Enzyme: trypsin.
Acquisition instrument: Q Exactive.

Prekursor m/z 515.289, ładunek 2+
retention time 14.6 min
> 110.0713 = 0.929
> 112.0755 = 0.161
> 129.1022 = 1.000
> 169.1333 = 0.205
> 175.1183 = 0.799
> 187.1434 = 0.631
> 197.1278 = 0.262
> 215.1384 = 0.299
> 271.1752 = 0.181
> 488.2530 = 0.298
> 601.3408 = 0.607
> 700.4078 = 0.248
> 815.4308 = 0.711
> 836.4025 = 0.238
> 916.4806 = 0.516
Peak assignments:
ion	m/z
y(1) +R	175.1183
y(4) +NAQ	488.2530
y(5) +I	601.3408
y(6) +V	700.4078
y(7) +D	815.4308
y(8) +T	916.4806
b(2) +IT	215.1384
b(2)-H2O	197.1278
a(2)	187.1434
Possible identities:
- ITDVINAQR: 99%
Modified residues: none | Elemental formula: C43H76N14O15 | Share of listed intensity explained: 62% | Bond coverage: 6 of 8 | Neutral mass: 1028.563 Da | Cleavage: one end was not made by the enzyme | Residues whose order the peaks leave open: N6-Q8